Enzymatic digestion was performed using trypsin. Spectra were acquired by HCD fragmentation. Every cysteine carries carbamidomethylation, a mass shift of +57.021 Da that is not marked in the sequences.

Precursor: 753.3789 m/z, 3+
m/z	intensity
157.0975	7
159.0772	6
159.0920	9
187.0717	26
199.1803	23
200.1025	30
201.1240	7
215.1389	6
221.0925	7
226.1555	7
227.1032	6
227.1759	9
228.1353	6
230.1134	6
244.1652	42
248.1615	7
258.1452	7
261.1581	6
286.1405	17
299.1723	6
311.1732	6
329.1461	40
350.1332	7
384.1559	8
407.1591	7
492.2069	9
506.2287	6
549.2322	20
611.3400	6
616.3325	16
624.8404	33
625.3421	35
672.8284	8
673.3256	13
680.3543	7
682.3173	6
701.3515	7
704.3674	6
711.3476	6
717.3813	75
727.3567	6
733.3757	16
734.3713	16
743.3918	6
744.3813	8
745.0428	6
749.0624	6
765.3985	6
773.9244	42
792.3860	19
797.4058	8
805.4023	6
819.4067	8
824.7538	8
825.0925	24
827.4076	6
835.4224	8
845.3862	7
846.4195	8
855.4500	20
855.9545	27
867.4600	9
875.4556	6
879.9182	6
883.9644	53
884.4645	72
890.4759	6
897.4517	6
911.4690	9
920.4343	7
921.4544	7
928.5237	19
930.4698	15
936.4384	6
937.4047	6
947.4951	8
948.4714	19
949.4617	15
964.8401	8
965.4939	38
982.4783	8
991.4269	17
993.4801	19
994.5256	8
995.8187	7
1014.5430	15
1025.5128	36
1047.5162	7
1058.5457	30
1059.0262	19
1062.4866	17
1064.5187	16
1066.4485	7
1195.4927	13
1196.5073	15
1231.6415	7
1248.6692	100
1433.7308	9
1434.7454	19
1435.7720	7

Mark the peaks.
y2 248.1615 | y7 867.4600 | y11 1248.6692 | y11++ 624.8404 | y13 1433.7308 | y13++ 717.3813 | y14++ 773.9244 | y15++ 855.4500 | y16++ 883.9644 | y17++ 965.4939 | b2 200.1025 | b3 329.1461 | b4 492.2069 | b5 549.2322 | y11-NH3 1231.6415 | y11-NH3++ 616.3325 | y12-NH3++ 680.3543 | y14-NH3++ 765.3985 | y16-NH3++ 875.4556 | b19-H2O++ 1047.5162 | internal LGQ 299.1723 | internal GEY 350.1332 | internal YGY 384.1559 | internal GEYG 407.1591 | y11++ isotope 625.3421 | y15++ isotope 855.9545 | y16++ isotope 884.4645

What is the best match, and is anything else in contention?
(carb)-VGEYGYLGQPNAVRTNFTTK
Assignment confidence: 99%

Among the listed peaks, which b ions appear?
b2, b3, b4 and b5.

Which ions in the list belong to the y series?
y2, y7, y11, y13, y14, y15, y16 and y17.

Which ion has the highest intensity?
The ion y11 gives the peak at m/z 1248.6692; it corresponds to the last 11 residues (PNAVRTNFTTK), charge 1+.